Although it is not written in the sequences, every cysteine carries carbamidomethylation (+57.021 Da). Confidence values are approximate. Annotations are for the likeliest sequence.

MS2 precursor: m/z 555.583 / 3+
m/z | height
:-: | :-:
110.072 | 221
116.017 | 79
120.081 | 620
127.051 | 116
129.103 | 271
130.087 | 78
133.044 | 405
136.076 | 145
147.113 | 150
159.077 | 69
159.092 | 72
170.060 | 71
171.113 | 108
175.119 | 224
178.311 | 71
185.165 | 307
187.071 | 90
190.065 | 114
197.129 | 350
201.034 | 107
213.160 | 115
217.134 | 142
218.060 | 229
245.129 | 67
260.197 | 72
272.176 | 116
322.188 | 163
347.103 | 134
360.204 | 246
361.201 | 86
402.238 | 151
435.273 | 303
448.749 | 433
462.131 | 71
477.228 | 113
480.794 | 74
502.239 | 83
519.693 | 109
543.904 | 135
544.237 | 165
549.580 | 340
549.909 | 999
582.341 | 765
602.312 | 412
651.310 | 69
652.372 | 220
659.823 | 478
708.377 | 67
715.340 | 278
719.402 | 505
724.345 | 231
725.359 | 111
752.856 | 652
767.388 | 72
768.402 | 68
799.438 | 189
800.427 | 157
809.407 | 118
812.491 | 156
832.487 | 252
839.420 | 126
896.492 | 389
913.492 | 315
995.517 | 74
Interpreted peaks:
175.119  y1
322.188  y2
435.273  y3
582.341  y4
719.402  y5
360.204  y5^2+
832.487  y6
480.794  y7^2+
602.312  y8^2+
659.823  y9^2+
724.345  y10^2+
752.856  y11^2+
502.239  y11^3+
218.060  b2
347.103  b3
462.131  b4
651.310  y9-17^2+
715.340  y10-18^2+
133.044  a1
190.065  a2
549.580  prec-18^3+
549.909  prec-17^3+
159.077  internal GE-28
187.071  internal GE
110.072  immonium H
120.081  immonium F
136.076  immonium Y
Matches: {"CGEDY(ph)KLHFIFR": "99%"}
Theoretical neutral mass: 1663.7218 Da; Intensity explained: 60%; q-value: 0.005; Order not shown by the fragments: none

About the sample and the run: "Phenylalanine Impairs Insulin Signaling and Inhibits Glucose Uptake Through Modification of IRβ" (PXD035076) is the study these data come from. The sample was taken from Homo sapiens. Conditions of this sample: strain: HepG2; material: cells; genotype: ectopic expression of FLAG-tagged insulin receptor; extract: anti-FLAG immunoprecipitation of insulin receptor, on-bead trypsin digest. Protein cleavage by trypsin. Acquired on Orbitrap Fusion Lumos with HCD.